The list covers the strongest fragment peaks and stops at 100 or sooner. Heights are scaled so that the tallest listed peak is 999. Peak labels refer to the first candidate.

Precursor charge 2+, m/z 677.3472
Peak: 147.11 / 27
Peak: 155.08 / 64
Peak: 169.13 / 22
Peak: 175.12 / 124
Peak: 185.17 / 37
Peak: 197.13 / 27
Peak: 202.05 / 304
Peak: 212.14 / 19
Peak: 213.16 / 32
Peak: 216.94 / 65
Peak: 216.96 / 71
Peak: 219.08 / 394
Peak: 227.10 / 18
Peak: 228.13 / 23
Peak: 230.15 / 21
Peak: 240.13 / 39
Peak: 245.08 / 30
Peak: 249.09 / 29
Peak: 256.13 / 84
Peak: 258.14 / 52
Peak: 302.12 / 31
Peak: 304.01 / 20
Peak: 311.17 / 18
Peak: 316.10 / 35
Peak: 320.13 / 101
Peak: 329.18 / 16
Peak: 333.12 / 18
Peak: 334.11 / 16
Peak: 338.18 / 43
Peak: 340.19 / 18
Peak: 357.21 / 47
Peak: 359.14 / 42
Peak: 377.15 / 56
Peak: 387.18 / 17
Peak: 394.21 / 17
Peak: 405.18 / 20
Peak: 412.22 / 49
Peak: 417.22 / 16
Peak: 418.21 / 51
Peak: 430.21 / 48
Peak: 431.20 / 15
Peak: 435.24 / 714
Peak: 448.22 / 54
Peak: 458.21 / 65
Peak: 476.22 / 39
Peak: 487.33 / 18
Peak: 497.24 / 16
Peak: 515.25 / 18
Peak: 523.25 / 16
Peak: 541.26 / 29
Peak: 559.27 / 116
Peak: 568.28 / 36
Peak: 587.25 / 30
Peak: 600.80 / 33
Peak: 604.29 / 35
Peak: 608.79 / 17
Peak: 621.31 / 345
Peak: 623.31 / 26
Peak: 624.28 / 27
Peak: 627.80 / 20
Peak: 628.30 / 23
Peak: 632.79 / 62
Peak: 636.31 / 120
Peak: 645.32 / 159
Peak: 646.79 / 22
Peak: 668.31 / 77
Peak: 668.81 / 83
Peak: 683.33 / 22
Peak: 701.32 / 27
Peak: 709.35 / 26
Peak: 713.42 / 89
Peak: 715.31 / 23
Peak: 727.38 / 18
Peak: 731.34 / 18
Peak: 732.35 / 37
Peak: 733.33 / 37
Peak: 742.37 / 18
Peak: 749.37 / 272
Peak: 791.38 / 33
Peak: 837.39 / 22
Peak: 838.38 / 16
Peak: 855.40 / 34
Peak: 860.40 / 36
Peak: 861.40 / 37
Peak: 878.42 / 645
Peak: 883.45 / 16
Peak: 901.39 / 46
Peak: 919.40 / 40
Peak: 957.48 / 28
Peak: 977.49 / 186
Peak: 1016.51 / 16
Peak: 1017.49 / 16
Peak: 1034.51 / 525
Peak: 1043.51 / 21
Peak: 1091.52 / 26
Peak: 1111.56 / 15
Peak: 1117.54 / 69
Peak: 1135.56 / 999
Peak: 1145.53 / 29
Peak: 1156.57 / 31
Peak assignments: 175.12 = y1 +R; 338.18 = b3 +TVH; 435.24 = b4 +P; 636.31 = b6 +NS; 1016.51 = b10; 418.21 = y3-17; 394.21 = y7-18^2; 1135.56 = y10-18; 568.28 = y10-18^2; 417.22 = b4-18
Call: TVHPNSPSVPYR [fairly confident]
Modifications: none; Molecular formula: C60H92N18O18; Share of listed intensity explained: 27%; Bonds covered: 5 of 11; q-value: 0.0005; Source protein: Histone deacetylase (HDAC7, A0A3Q1MDB6); Protein positions: 152-163; Precursor neutral mass: 1352.680 Da; Residues whose order the peaks leave open: T1-H3, N5-S6, P7-P10

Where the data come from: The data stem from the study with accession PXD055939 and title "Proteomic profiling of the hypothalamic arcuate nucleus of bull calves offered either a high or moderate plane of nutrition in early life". Sample source (organism): Bos taurus. The study asks how a high versus moderate plane of nutrition from 2 to 12 weeks of age affects the proteome of the hypothalamic arcuate nucleus in dairy bull calves, in the context of earlier reproductive development. Arcuate nucleus tissue was collected at 12 weeks of age from calves in both diet groups and analysed by label-free proteomics, alongside miRNA and mRNA sequencing. Digestion was done with trypsin. For these measurements the instrument was Q Exactive HF and fragmentation was done by HCD.